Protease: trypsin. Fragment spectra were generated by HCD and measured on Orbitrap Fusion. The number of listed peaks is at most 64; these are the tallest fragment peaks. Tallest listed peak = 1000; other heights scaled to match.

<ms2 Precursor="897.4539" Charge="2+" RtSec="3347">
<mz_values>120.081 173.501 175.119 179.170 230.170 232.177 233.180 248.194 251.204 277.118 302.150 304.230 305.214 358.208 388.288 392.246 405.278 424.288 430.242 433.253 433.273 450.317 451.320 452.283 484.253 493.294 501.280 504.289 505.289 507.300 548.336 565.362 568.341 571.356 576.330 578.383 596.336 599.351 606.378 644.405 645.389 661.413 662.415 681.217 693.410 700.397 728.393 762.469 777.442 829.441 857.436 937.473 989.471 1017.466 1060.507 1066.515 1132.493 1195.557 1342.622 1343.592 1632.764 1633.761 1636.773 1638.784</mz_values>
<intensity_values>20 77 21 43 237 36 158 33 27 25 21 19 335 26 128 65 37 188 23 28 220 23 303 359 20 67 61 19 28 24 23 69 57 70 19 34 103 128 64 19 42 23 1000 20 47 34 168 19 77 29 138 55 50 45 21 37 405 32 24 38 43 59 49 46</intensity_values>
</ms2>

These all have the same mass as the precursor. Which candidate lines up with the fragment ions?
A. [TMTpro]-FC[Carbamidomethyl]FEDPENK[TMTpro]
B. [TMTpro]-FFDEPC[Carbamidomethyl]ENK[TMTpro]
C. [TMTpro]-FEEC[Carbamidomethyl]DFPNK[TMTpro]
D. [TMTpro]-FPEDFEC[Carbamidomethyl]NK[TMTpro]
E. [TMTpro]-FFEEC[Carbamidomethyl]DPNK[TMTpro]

E

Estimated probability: 99%
Ions assigned: 120.081 (immonium F), 277.118 (internal FE), 305.214 (intact tag), 424.288 (a1), 451.320 (y1), 452.283 (b1), 548.336 (y2-NH3), 565.362 (y2), 571.356 (a2), 599.351 (b2), 644.405 (y3-H2O), 645.389 (y3-NH3), 662.415 (y3), 700.397 (a3), 728.393 (b3), 777.442 (y4), 829.441 (a4), 857.436 (b4), 937.473 (y5), 989.471 (a5), 1017.466 (b5), 1066.515 (y6), 1132.493 (b6), 1195.557 (y7), 1342.622 (y8), 1343.592 (b8)